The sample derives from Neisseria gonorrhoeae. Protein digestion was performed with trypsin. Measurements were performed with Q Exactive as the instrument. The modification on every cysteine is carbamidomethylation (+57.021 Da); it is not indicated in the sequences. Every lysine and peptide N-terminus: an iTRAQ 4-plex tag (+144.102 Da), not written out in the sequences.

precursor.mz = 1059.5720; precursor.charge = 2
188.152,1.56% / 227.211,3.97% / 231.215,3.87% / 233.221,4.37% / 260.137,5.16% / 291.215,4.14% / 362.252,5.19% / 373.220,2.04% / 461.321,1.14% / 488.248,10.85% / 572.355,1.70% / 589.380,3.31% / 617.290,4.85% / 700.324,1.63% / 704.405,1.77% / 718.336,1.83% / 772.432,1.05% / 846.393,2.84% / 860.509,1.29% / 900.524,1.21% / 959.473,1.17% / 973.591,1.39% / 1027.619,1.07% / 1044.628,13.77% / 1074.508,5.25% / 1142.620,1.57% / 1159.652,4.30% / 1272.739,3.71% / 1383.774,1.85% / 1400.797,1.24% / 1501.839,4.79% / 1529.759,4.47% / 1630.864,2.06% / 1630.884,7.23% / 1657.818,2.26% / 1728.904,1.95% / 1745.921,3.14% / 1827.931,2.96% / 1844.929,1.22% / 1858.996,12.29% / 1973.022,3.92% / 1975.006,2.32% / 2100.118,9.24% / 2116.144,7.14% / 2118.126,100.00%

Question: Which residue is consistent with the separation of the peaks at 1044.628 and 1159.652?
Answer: It works out to 115.024, which fits aspartate (D) (residue mass 115.027).

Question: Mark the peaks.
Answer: 291.215 is y1 | 362.252 is y2 | 461.321 is y3 | 589.380 is y4 | 704.405 is y5 | 860.509 is y6 | 973.591 is y7 | 1044.628 is y8 | 1159.652 is y9 | 1272.739 is y10 | 1400.797 is y11 | 1501.839 is y12 | 1630.884 is y13 | 1745.921 is y14 | 1858.996 is y15 | 260.137 is b1 | 373.220 is b2 | 488.248 is b3 | 617.290 is b4 | 718.336 is b5 | 846.393 is b6 | 959.473 is b7 | 1074.508 is b8 | 1529.759 is b12 | 1657.818 is b13 | 1827.931 is b15 | 572.355 is y4-NH3 | 1142.620 is y9-NH3 | 1383.774 is y11-NH3 | 700.324 is b5-H2O | 2118.126 is precursor

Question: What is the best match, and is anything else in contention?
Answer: DLDETQLDALRDQVAK
Probability correct: 99%
Runners-up: none in contention

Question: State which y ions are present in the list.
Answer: y1, y2, y3, y4, y5, y6, y7, y8, y9, y10, y11, y12, y13, y14 and y15.